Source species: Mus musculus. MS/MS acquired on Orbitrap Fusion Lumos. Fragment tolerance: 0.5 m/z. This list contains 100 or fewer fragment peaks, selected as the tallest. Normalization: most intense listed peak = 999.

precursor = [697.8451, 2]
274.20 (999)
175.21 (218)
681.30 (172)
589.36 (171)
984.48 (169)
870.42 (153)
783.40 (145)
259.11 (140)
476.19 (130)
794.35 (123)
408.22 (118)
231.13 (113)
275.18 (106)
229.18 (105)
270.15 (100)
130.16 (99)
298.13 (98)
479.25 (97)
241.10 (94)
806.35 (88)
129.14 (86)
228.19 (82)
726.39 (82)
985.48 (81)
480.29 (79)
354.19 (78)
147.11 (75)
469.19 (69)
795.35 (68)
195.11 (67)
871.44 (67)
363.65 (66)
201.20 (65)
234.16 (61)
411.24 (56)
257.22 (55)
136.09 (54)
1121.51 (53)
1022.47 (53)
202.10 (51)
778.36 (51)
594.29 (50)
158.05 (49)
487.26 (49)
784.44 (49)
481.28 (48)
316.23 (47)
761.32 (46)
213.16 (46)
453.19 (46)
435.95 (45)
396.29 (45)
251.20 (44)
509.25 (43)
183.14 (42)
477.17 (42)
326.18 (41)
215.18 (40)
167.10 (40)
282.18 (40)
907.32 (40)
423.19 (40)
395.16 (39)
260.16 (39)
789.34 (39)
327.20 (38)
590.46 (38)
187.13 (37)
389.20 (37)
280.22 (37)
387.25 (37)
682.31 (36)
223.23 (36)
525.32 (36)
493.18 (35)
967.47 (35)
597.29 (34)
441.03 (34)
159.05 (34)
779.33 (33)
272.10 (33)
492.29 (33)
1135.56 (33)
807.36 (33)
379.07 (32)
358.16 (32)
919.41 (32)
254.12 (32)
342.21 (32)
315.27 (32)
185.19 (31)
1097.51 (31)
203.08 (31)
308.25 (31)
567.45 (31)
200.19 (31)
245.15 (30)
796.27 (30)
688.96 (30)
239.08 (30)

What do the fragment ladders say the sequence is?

The precursor ion at m/z 697.8451 carries charge 2+, so its neutral mass is 1393.676 Da.

y fragments, read from the C-terminus, starting with one water and one proton (19.018):
y1 175.21: +156.19 = R
y2 274.20: +98.99 = V
y3 389.20: +115.00 = D
y4 476.19: +86.99 = S
y5 589.36: +113.17 = L/I
y6 726.39: +137.03 = H
y7 783.40: +57.01 = G
y8 870.42: +87.02 = S
y9 984.48: +114.06 = N
y10 1097.51: +113.03 = L/I
What is left from the last y ion to MH+: 297.17 = a stretch that the mass alone does not identify

The b series is read from the N-terminus and starts from a proton (1.007):
b 298.13: +297.12 = a stretch that the mass alone does not identify
b 411.24: +113.11 = L/I
b 525.32: +114.08 = N
b 806.35: +281.03 = a stretch that the mass alone does not identify
b 919.41: +113.06 = L/I
b 1121.51: +202.10 = a gap that could be A + M, or C + V, or D + S, or T + T
The whole peptide (MH+ - H2O) lies 255.16 above the last b ion, matching a gap that could be R + V

The steps fix [gap 297.12]LNSGHLSDVR, where a mass stands for residues that they leave open. L is written for L/I.

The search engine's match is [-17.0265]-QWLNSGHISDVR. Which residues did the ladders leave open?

[-17.0265]-QW weighs 297.111, for the gap of 297.12.
The peptide's calculated mass is 1393.674 Da.

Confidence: 0.99
Explained peaks: 158.05 (y_1-NH3) | 175.21 (y_1) | 270.15 (a_2) | 274.20 (y_2) | 298.13 (b_2) | 389.20 (y_3) | 411.24 (b_3) | 476.19 (y_4) | 477.17 (y_4 iso1) | 525.32 (b_4) | 589.36 (y_5) | 590.46 (y_5 iso1) | 594.29 (b_5-H2O) | 726.39 (y_6) | 783.40 (y_7) | 784.44 (y_7 iso1) | 789.34 (b_7-NH3) | 806.35 (b_7) | 807.36 (b_7 iso1) | 870.42 (y_8) | 871.44 (y_8 iso1) | 919.41 (b_8) | 967.47 (y_9-NH3) | 984.48 (y_9) | 985.48 (y_9 iso1) | 1097.51 (y_10) | 1121.51 (b_10)